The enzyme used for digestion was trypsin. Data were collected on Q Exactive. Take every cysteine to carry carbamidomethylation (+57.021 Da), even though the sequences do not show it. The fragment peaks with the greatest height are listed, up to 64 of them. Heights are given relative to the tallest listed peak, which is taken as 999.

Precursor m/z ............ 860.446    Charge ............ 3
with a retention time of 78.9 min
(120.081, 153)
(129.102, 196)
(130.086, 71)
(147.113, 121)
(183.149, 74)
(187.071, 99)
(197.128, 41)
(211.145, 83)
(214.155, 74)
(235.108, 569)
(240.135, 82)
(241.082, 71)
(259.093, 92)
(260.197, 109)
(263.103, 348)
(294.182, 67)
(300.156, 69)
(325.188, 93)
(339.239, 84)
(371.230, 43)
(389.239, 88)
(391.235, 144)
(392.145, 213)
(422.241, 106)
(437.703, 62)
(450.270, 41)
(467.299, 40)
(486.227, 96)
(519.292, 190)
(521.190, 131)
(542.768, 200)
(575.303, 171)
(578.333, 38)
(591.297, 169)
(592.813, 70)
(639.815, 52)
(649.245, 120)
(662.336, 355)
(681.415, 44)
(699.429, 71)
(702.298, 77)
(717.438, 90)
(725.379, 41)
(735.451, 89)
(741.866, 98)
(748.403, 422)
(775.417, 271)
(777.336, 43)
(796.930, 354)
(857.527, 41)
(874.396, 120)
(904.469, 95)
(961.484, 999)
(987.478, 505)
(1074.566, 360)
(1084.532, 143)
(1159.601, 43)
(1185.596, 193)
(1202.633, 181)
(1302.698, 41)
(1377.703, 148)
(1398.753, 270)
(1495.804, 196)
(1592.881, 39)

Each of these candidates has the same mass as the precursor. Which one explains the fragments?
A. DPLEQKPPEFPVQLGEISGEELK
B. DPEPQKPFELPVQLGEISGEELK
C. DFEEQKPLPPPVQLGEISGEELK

Choice C (DFEEQKPLPPPVQLGEISGEELK).

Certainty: 0.99
Marked peaks: 961.48 [y9] | 235.11 [a2] | 987.48 [b8] | 748.40 [y14++] | 1074.57 [y10] | 662.34 [y6] | 796.93 [y15++] | 263.10 [b2] | 775.42 [y7] | 1398.75 [y13] | 392.15 [b3] | 542.77 [b9++] | 129.10 [y1-H2O] | 1495.80 [y14] | 1185.60 [y11-NH3] | 519.29 [internal-PPPVQ] | 1202.63 [y11] | 575.30 [y5] | 591.30 [b10++] | 120.08 [immonium F] | 1377.70 [b12] | 391.24 [internal-PPPV] | 1084.53 [b9] | 521.19 [b4] | 147.11 [y1] | 649.25 [b5] | 874.40 [b7] | 260.20 [y2] | 422.24 [internal-PPVQ] | 187.07 [internal-GE] | 904.47 [y8] | 325.19 [internal-PVQ] | 259.09 [internal-EE] | 389.24 [y3] | 339.24 [internal-KPL] | 211.15 [internal-PL] | 183.15 [internal-PL-CO] | 241.08 [internal-EE-H2O] | 130.09 [y1-NH3] | 592.81 [y11-H2O++] | 300.16 [internal-LGE] | 294.18 [internal-PPV] | 437.70 [b7++] | 639.82 [b11++] | 371.23 [y3-H2O] | 777.34 [b6] | 197.13 [internal-PV] | 467.30 [internal-QKPL]